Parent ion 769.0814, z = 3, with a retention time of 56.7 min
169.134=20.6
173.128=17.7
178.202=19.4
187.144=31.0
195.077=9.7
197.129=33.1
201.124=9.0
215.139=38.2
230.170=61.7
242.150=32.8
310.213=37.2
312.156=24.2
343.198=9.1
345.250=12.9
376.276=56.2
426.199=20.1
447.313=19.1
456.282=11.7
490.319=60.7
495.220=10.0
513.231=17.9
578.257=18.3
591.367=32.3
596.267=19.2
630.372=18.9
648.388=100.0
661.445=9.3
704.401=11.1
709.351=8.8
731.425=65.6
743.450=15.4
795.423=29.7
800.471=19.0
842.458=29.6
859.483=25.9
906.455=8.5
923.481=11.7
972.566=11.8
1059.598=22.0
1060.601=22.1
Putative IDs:
#1 LTLQPVDNSTISLQM(ox)GTNK(tmt), very likely
Theoretical neutral mass: 2304.2198 Da
Precursor mass error: +1.1 ppm
Share of listed intensity explained: 78%
Backbone bonds with an ion: 8 of 18
From protein: Calponin-3 (Cnn3, Q9DAW9)
Neutral mass: 2304.222 Da
Order taken from the database: L1-T2, L3-Q4, P5-L13
Annotated peaks: 173.128 IS-CO internal, 187.144 a2, 197.129 b2-H2O, 201.124 IS internal, 215.139 b2, 230.170 cleaved tag, 242.150 LQ internal, 310.213 b3-H2O, 312.156 PVD internal, 343.198 TLQ internal, 376.276 y1, 426.199 PVDN internal, 456.282 b4, 490.319 y2, 513.231 PVDNS internal, 591.367 y3, 630.372 y4-H2O, 648.388 y4, 731.425 y5-CH4SO, 795.423 y5, 859.483 y6-CH4SO, 906.455 y6-NH3, 923.481 y6, 972.566 y7-CH4SO, 1059.598 y8-CH4SO, 1060.601 y8-CH4SO+i

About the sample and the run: Derived from Mus musculus. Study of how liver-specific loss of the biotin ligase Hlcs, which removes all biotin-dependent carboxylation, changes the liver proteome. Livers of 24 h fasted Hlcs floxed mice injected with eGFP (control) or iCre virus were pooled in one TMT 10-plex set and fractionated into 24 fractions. Recorded for this sample: run type: fraction series; material: liver; genotype: Hlcs floxed; time: 24 h fasted; tmt mix: eGFP-injected control and iCre-injected Hlcs liver knockout; fraction: 13. The protein sample was treated with trypsin for digestion. The instrument in this experiment was Orbitrap Fusion Lumos; ions were fragmented by HCD.